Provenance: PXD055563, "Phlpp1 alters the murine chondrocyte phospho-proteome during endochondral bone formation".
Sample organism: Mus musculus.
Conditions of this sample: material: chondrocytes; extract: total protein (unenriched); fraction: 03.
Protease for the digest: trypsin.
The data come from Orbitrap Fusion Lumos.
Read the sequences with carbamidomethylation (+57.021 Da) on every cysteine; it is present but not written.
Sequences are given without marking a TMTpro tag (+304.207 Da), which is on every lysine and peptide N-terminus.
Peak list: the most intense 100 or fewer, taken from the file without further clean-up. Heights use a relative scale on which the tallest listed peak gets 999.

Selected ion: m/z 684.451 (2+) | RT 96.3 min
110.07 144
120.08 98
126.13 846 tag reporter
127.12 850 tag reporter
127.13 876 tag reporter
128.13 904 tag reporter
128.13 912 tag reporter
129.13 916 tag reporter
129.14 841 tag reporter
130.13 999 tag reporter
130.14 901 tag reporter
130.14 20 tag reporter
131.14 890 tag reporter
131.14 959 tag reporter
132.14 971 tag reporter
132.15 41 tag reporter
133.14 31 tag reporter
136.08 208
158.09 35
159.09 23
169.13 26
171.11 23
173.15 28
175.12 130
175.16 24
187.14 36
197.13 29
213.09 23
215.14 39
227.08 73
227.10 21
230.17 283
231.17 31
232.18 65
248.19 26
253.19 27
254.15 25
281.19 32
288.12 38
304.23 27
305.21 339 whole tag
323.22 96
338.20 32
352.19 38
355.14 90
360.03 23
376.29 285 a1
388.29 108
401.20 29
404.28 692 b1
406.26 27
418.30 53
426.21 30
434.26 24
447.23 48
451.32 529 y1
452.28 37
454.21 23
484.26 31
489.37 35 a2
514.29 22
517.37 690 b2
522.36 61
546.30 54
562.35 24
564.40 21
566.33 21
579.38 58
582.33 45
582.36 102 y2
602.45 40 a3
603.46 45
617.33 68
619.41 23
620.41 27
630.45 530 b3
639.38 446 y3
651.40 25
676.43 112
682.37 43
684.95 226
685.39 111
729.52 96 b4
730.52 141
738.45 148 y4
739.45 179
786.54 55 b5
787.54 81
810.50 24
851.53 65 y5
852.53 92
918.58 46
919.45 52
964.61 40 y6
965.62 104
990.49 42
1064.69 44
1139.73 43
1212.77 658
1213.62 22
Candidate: VLIVGMK (confidence 0.99)
Mods: only the fixed ones
Calculated monoisotopic mass: 1366.8867 Da
Protein match: SUMO-activating enzyme subunit 1 (Sae1, Q9R1T2)
Organism: Mus musculus